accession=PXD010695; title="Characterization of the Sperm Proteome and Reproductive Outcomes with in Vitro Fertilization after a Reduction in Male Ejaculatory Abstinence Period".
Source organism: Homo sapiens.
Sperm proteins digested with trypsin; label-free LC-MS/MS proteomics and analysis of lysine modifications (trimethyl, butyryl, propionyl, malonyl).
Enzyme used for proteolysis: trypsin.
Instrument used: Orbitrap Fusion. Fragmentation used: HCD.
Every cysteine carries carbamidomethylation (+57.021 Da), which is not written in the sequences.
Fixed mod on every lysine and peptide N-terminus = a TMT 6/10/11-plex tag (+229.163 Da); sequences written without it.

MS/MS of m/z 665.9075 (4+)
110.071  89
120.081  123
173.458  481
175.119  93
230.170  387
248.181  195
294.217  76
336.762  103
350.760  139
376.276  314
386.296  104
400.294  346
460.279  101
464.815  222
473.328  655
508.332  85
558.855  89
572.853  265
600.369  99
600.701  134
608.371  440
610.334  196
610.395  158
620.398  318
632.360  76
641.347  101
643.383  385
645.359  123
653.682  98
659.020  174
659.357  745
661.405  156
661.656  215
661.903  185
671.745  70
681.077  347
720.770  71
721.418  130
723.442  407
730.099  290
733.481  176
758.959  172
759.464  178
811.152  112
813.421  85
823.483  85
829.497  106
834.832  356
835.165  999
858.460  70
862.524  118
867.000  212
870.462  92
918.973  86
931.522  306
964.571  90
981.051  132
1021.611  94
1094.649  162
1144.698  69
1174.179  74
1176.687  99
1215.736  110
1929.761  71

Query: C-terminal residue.
Lysine [K].

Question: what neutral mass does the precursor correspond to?
Taking the proton mass 1.00728 off the m/z and then multiplying by 4 gives 2659.601 Da.

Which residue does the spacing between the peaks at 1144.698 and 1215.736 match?
A residue mass of 71.037, that of alanine (A), matches the observed gap of 71.038.

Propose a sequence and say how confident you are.
KLVESEAPEKEIFPK (99%)

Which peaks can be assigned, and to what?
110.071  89 ?
120.081  123 imm(F)
173.458  481 ?
175.119  93 ?
230.170  387 cleaved tag
248.181  195 ?
294.217  76 b1^2
336.762  103 ?
350.760  139 b2^2
376.276  314 y1
386.296  104 ?
400.294  346 b3^2
460.279  101 ?
464.815  222 b4^2
473.328  655 y2
508.332  85 b5^2
558.855  89 ?
572.853  265 b6^2
600.369  99 b10^3
600.701  134 b10^3 iso1
608.371  440 b7^2
610.334  196 ?
610.395  158 y6^2
620.398  318 y3
632.360  76 ?
641.347  101 ?
643.383  385 b11^3
645.359  123 ?
653.682  98 ?
659.020  174 ?
659.357  745 ?
661.405  156 precursor-H2O^4
661.656  215 precursor-NH3^4
661.903  185 precursor-NH3^4 iso1
671.745  70 ?
681.077  347 b12^3
720.770  71 ?
721.418  130 b9^2
723.442  407 y8^2
730.099  290 b13^3
733.481  176 y4
758.959  172 y9^2
759.464  178 y9^2 iso1
811.152  112 ?
813.421  85 ?
823.483  85 y10^2
829.497  106 ?
834.832  356 ?
835.165  999 ?
858.460  70 ?
862.524  118 y5
867.000  212 y11^2
870.462  92 ?
918.973  86 ?
931.522  306 y12^2
964.571  90 b11^2
981.051  132 y13^2
1021.611  94 ?
1094.649  162 b13^2
1144.698  69 b6
1174.179  74 ?
1176.687  99 ?
1215.736  110 b7
1929.761  71 ?